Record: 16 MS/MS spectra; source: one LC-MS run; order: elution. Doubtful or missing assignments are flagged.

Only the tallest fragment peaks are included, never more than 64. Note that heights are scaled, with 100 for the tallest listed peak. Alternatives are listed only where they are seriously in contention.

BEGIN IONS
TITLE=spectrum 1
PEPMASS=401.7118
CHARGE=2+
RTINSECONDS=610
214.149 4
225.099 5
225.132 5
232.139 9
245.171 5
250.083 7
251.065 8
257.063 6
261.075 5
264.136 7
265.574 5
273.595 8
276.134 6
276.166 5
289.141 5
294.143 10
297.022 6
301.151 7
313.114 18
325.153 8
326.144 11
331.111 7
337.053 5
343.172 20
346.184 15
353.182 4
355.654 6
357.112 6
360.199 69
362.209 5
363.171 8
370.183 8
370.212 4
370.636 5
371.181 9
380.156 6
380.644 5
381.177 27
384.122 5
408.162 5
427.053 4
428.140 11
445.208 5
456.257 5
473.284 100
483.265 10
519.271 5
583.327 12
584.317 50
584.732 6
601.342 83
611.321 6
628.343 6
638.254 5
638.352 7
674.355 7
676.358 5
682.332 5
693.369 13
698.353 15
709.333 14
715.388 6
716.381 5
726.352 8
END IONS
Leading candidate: SNQIQGR
Estimated probability: 99%
Chemical formula: C31H55N13O12
Monoisotopic mass: 801.4093 Da
Mass error: -0.3 ppm
From protein: histidine kinase (CCNA_03171, A0A0H3CCG2)
Identified fragments:
- 473.284: y4
- 601.342: y5
- 360.199: y3
- 584.317: y5-NH3
- 343.172: y3-NH3
- 313.114: b3-NH3
- 698.353: y6-NH3
- 232.139: y2
- 715.388: y6
- 456.257: y4-NH3

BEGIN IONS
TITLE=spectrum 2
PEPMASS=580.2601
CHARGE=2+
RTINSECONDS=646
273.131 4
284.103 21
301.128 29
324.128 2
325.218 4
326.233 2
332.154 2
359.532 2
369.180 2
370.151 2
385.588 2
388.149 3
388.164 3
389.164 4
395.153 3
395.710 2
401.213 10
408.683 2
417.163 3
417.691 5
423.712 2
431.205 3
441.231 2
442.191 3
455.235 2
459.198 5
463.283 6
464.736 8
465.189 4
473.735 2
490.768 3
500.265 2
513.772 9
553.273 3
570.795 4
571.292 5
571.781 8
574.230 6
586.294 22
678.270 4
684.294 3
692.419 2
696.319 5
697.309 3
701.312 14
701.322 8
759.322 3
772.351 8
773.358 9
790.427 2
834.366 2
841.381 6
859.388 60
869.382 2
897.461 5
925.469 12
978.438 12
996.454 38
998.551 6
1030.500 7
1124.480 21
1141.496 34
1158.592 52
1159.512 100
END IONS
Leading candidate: unidentified

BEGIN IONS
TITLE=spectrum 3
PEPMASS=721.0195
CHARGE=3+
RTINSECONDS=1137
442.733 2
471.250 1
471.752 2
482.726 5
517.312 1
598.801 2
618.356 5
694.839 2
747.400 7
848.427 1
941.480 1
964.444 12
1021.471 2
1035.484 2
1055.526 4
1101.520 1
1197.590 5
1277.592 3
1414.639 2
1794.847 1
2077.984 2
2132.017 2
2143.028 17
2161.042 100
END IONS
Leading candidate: no confident match

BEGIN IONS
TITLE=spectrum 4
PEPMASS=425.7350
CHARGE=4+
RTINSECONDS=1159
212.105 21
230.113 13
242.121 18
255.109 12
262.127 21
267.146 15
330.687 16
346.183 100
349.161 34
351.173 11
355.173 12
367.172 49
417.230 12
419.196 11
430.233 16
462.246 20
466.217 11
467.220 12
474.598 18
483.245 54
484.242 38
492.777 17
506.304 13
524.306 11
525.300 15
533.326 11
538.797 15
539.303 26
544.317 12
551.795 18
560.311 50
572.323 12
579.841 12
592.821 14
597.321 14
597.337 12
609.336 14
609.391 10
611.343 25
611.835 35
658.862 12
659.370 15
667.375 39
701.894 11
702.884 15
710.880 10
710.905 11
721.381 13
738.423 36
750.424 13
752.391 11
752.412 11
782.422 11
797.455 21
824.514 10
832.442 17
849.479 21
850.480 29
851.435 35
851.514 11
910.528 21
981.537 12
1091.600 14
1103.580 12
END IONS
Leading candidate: HAASLTGGRPGVLHGNR
Estimated probability: 90%
Chemical formula: C71H118N28O21
Monoisotopic mass: 1698.9026 Da
Mass error: +4.9 ppm
From protein: Tryptophan synthase beta chain (trpB, P12290)
Identified fragments:
- 346.183: y3
- 483.245: y4
- 560.311: y11 2+
- 367.172: b4
- 667.375: y13 2+
- 851.435: b9
- 349.161: b4-H2O
- 262.127: b3-H2O
- 849.479: y8
- 462.246: b5-H2O
- 551.795: y11-NH3 2+
- 242.121: y4 2+
- 832.442: y8-NH3
- 609.336: b13 2+
- 230.113: internal AAS
- 417.230: b9-H2O 2+
- 658.862: y13-NH3 2+
- 466.217: y4-NH3
- 701.894: y14-H2O 2+
- 752.412: y7
- 710.880: y14 2+

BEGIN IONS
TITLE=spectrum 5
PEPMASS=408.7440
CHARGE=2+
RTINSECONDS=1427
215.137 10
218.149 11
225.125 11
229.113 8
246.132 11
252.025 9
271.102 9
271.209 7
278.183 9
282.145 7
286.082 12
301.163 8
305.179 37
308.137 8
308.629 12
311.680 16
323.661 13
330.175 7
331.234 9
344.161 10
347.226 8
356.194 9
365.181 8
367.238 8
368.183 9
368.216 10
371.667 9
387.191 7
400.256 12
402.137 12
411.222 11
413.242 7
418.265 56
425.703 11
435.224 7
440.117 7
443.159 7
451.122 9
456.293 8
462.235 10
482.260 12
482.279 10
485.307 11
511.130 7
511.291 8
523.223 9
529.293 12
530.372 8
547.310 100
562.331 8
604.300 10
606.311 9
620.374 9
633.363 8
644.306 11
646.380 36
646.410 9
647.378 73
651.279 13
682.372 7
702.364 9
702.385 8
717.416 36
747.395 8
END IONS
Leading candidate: VAVELSAK
Estimated probability: 99%
Chemical formula: C36H65N9O12
Monoisotopic mass: 815.4753 Da
Mass error: -2.2 ppm
From protein: ATP-dependent clp protease ATP-binding subunit ClpA (clpA, A0A0H3C9D6)
Identified fragments:
- 547.310: y5
- 418.265: y4
- 305.179: y3
- 646.380: y6
- 717.416: y7
- 400.256: y4-H2O
- 529.293: y5-H2O
- 218.149: y2
- 413.242: internal AVEL

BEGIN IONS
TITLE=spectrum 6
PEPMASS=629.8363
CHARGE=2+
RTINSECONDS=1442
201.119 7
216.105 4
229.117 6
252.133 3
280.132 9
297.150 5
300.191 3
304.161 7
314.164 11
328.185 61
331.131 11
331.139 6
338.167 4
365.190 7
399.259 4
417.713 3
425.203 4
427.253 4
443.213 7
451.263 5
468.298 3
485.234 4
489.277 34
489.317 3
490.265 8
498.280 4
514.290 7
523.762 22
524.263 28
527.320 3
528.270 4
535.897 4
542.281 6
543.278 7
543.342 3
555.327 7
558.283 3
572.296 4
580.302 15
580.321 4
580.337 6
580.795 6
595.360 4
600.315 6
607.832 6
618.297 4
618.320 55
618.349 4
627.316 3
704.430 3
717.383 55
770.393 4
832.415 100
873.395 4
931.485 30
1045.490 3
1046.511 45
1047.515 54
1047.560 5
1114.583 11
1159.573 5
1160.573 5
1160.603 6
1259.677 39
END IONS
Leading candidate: none found

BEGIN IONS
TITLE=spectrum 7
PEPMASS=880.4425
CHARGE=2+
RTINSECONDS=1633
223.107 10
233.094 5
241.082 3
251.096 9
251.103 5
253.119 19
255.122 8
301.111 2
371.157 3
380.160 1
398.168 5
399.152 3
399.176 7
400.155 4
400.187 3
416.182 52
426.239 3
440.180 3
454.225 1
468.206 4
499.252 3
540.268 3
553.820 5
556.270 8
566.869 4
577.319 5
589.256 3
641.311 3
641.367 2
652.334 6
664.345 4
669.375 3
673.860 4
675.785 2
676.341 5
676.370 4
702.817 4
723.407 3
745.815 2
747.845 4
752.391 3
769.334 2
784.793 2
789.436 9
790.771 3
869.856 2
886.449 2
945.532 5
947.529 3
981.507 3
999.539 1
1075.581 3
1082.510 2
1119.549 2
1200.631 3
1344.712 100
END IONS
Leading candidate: unidentified

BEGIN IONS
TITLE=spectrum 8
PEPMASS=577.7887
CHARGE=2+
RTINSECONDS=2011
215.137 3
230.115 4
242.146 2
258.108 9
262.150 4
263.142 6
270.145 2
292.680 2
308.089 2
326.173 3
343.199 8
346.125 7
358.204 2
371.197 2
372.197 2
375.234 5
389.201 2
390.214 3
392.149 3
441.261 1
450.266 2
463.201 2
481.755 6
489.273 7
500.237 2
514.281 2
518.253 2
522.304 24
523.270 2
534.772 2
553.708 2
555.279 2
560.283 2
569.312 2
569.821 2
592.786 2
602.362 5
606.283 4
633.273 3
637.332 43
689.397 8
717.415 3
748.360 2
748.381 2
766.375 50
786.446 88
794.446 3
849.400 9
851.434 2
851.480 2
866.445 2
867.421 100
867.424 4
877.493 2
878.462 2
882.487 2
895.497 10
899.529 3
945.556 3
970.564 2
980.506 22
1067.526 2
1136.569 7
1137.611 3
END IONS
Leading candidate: unidentified

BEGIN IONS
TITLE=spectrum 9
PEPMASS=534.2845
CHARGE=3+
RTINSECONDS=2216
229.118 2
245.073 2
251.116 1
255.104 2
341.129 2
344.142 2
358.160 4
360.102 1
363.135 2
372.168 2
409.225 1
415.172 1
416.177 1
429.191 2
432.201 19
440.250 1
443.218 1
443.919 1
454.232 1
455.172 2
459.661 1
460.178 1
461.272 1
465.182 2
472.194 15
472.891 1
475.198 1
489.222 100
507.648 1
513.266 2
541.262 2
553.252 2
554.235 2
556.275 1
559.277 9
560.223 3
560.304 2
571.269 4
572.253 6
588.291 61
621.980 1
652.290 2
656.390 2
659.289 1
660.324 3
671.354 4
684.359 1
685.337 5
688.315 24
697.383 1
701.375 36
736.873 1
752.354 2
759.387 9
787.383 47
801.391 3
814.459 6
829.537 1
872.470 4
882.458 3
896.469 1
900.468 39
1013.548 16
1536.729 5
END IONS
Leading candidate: unassigned

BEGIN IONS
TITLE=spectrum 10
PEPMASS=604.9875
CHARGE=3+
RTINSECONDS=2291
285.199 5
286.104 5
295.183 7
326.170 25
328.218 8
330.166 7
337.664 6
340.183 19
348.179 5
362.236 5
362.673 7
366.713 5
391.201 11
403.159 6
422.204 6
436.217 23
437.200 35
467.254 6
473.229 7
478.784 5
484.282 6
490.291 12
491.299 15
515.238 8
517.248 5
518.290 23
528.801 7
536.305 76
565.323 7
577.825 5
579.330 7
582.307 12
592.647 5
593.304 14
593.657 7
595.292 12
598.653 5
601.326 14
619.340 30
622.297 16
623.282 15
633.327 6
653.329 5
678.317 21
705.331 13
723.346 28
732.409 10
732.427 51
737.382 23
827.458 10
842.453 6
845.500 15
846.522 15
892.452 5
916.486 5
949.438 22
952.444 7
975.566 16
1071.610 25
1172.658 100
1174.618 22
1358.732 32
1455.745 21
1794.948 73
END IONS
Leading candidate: QPLDWTPELLEQSKK as its M+1 isotope
Estimated probability: 90%
Chemical formula: C82H130N20O26
Monoisotopic mass: 1810.9465 Da
Identified fragments:
- 1172.658: y10
- 536.305: y9 2+
- 732.427: y6
- 437.200: b4-NH3
- 1358.732: y11
- 619.340: y5
- 723.346: b6-H2O
- 326.170: internal PLD
- 1071.610: y9
- 436.217: b4-H2O
- 737.382: y12 2+
- 949.438: b8-H2O
- 1455.745: y12-H2O
- 340.183: internal PEL
- 622.297: b5-H2O
- 623.282: b5-NH3
- 845.500: y7
- 601.326: y5-H2O
- 490.291: y4
- 403.159: internal DWT
- 842.453: y14 2+
- 598.653: prec-H2O 3+
- 577.825: y10-H2O 2+
- 362.236: y3
- 366.713: y6 2+

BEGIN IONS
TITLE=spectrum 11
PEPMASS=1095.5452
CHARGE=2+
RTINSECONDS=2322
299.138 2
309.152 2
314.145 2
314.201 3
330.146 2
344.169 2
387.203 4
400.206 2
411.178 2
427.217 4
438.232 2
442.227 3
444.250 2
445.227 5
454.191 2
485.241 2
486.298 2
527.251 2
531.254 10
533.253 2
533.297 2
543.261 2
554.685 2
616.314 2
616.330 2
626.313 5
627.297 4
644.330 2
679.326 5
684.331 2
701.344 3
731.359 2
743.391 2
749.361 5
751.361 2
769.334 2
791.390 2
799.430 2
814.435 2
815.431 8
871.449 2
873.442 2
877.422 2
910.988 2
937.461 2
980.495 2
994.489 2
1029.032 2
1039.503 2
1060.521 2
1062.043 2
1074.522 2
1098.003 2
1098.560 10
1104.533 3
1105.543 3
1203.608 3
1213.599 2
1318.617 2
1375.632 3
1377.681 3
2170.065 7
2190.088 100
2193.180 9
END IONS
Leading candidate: no reliable match
A peptide near this m/z would explain some peaks: TTLEAQGLGDVQVQAFGSPDR, 2+, precursor 1095.05. Ions: b4 445.227, y5 531.254, b7 701.344, y7 749.361, b8 814.435, b9 871.449, y8 877.422, y11 1203.608, b12 1213.599

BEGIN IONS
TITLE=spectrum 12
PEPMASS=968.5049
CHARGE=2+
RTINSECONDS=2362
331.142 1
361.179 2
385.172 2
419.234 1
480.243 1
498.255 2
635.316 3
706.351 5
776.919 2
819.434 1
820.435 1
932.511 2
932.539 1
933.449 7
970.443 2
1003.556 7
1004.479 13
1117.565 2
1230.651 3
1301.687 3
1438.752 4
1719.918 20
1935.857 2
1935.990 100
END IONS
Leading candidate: TDPAIHALLAPAQAEFDR
Estimated probability: 90%
Chemical formula: C86H134N24O27
Monoisotopic mass: 1934.9850 Da
Mass error: +5.3 ppm
From protein: AcrR-family transcriptional regulator (CCNA_03453, A0A0H3CD48)
Identified fragments:
- 1935.990: prec
- 1719.918: y16
- 1004.479: y9
- 1003.556: b10
- 933.449: y8
- 706.351: b7
- 1438.752: y13
- 635.316: b6
- 1230.651: y11
- 1301.687: y12
- 498.255: b5
- 932.511: b9
- 1117.565: y10
- 385.172: b4
- 480.243: b5-H2O
- 820.435: b8 13C
- 819.434: b8

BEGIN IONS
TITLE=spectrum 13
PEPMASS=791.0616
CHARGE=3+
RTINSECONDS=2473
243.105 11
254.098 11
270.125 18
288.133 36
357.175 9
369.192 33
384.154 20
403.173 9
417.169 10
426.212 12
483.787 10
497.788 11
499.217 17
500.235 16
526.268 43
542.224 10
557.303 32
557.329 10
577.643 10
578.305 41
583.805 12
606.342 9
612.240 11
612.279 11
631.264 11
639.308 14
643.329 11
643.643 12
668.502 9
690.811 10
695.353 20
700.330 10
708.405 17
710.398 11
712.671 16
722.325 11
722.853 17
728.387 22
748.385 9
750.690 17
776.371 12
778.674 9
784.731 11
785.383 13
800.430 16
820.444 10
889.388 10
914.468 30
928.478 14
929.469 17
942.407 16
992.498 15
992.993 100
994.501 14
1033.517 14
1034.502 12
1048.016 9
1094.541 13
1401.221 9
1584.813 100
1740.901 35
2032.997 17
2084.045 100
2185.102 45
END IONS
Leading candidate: none found

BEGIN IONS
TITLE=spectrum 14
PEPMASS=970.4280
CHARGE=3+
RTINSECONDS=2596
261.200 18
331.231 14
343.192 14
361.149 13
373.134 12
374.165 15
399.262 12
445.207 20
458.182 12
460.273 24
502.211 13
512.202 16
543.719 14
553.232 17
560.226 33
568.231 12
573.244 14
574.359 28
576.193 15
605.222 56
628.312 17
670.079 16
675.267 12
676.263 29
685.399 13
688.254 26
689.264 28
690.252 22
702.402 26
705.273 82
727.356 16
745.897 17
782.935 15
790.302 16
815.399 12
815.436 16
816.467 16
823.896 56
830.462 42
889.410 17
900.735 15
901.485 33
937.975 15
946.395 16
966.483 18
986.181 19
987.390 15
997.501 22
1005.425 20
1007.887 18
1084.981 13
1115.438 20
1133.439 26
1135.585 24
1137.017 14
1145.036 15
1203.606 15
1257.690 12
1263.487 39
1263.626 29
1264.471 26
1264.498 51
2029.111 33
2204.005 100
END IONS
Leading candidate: MTDEQTPAEEMPFEADDAAQEIEALK
Estimated probability: 90%
Chemical formula: C122H189N29O49S2
Monoisotopic mass: 2908.2630 Da
Mass error: -0.3 ppm
From protein: Protein GrpE (grpE, B8GXP4)
Identified fragments:
- 2204.005: y20
- 605.222: b5
- 823.896: y15 2+
- 1264.498: b11 13C
- 830.462: y7
- 1263.487: b11
- 901.485: y8
- 688.254: b6-H2O
- 702.402: y6
- 460.273: y4
- 445.207: internal PFEA
- 1115.438: b10-NH3
- 628.312: y12-H2O 2+
- 889.410: y16 2+
- 343.192: y6-NH3 2+
- 331.231: y3
- 373.134: internal DEQ
- 815.399: y15-NH3 2+

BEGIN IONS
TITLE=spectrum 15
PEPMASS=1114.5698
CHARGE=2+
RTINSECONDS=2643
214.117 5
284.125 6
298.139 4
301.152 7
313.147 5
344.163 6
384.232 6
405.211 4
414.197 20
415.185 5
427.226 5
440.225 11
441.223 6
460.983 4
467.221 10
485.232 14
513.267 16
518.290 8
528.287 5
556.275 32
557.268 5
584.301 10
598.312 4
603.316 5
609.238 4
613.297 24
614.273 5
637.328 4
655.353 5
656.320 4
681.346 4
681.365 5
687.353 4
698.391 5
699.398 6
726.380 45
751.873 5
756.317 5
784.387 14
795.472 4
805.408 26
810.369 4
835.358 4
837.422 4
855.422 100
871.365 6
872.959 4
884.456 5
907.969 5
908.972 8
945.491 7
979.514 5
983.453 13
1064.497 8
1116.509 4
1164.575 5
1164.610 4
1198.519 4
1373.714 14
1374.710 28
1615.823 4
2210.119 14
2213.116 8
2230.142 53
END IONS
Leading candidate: AEAAAAAGLEPIVC(cam)VGETLETR
Estimated probability: 90%
Chemical formula: C94H158N26O34S
Monoisotopic mass: 2227.1154 Da
Mass error: +4.3 ppm
From protein: Triosephosphate isomerase (tpiA, Q9A733)
Identified fragments:
- 855.422: b10
- 726.380: b9
- 556.275: b7
- 805.408: y7
- 613.297: b8
- 414.197: b5
- 485.232: b6
- 1373.714: y12
- 467.221: b6-H2O
- 518.290: y4
- 1064.497: y9
- 751.873: y13 2+
- 907.969: y17 2+
- 214.117: internal AAA
- 687.353: y12 2+
- 837.422: b10-H2O
- 1164.610: b13
- 1615.823: y14
- 405.211: y3

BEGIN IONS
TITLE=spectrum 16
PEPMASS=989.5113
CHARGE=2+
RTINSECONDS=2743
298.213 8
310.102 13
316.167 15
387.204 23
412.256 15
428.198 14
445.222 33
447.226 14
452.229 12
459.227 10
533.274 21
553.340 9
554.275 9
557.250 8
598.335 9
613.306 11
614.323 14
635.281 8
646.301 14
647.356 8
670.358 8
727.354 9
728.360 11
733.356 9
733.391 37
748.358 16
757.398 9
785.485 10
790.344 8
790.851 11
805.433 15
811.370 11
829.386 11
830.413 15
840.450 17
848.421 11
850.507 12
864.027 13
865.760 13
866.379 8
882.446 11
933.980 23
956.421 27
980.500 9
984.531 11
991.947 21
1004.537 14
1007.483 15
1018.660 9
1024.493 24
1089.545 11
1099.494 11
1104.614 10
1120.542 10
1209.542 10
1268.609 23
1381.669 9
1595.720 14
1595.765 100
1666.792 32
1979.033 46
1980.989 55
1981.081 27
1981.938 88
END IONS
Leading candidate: ALVVDDVFDTGLSLSEAAR
Estimated probability: 60%
Close rivals: other (40%)
Identified fragments:
- 1595.765: y15
- 733.391: y7
- 533.274: y5
- 1004.537: y10
- 980.500: prec-H2O 2+

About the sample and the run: Taxon: Caulobacter vibrioides NA1000. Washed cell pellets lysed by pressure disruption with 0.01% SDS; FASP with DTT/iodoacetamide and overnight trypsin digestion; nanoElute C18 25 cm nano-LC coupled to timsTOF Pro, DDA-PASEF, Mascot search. The sample: strain: NA1000; material: whole cells. Proteolysis: trypsin. MS/MS acquired on timsTOF Pro.